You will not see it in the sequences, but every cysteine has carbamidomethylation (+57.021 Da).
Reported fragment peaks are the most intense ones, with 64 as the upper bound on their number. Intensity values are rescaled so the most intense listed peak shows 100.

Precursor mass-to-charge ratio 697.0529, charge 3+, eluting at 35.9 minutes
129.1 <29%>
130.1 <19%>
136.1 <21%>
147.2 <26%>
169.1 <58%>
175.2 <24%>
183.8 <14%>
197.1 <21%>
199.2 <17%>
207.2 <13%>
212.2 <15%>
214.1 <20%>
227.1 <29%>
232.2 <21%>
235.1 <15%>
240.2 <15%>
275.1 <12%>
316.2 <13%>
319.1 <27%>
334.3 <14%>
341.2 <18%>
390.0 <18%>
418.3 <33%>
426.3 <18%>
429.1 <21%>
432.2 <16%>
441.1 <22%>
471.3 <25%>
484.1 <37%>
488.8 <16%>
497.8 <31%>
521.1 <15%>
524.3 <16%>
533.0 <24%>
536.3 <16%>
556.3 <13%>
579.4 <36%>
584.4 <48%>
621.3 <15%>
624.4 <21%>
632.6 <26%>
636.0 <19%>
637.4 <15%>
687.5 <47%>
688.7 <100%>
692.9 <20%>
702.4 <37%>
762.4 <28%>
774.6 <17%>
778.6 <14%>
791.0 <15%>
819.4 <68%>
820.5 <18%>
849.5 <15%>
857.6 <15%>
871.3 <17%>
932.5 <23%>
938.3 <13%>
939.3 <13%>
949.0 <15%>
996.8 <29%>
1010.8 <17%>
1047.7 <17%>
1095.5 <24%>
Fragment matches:
mz,ion
147.2,y1
418.3,y4
762.4,y8
819.4,y9
932.5,y10
1095.5,y11
996.8,y19++
197.1,b2
227.1,b4++
687.5,b6
497.8,b9++
579.4,b10++
636.0,b11++
129.1,y1-H2O
169.1,a2
692.9,b13++ or y14-H2O++
136.1,imm(Y)
820.5,y9 M+1
Proposed sequence: PVQKPHPPIYIGGASEATVK - near certain
Elemental formula: C96H153N25O27; Theoretical neutral mass: 2088.1368 Da; Matched intensity: 37%; Bonds covered: 10 of 19; Residues whose order the peaks leave open: Q3-K4, P5-H6, P7-I9, G13-E16, A17-V19

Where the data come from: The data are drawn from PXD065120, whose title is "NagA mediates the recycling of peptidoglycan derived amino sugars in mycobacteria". The sample was obtained from Mycolicibacterium smegmatis. The sample: material: whole cells; medium: Middlebrook 7H9; time: mid-exponential phase (OD600 0.8); genotype: nagA deletion mutant. Proteolytic enzyme: trypsin. Mass spectrometer: Orbitrap Fusion. Fragment m/z values are accurate only to about 0.5.